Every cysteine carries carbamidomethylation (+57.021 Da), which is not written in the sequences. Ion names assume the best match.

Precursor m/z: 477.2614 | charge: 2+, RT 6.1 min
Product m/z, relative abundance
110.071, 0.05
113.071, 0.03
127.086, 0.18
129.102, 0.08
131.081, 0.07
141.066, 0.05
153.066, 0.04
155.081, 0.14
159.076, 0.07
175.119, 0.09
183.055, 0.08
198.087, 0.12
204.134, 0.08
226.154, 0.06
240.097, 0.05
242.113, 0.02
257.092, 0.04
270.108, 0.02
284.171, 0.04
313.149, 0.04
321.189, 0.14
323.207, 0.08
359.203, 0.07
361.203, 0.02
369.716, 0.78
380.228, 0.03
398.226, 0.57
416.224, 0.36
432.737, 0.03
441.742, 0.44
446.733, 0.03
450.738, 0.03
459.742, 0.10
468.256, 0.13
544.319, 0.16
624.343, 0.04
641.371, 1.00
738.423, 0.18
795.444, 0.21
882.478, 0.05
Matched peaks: 127.086 int GP-28, 131.081 a2, 141.066 b2-18, 155.081 int GP, 159.076 b2, 175.119 y1, 198.087 b3-18, 226.154 int PK, 242.113 int SGP, 313.149 b4, 321.189 y6^2+, 323.207 int PPK, 359.203 y3, 361.203 y7-17^2+, 369.716 y7^2+, 380.228 int GPPK, 398.226 y8^2+, 416.224 y4, 432.737 y9-18^2+, 441.742 y9^2+, 468.256 parent-18^2+, 544.319 y5, 624.343 y6-17, 641.371 y6, 738.423 y7, 795.444 y8, 882.478 y9
Peptide: ASGPPKGPSR (0.99)
Modifications: none
Formula: C40H68N14O13
Monoisotopic mass: 952.5090 Da
Precursor mass error: -0.8 ppm
From protein: Cysteine-rich protein 2 (CRIP2, P52943)
Protein positions: 103-112

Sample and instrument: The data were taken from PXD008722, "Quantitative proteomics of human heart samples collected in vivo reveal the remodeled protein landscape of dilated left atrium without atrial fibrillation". The specimen is from Homo sapiens. Tissue homogenized, TCA precipitated, reduced/alkylated, Lys-C/trypsin in-solution digest, C18 SepPak desalting, high-pH reversed-phase prefractionation into 12 fractions; nano-LC C18 1 h gradient, Q Exactive HF, positive ESI, data-dependent Top12 HCD. Digestion was done with trypsin. Dissociation method: HCD.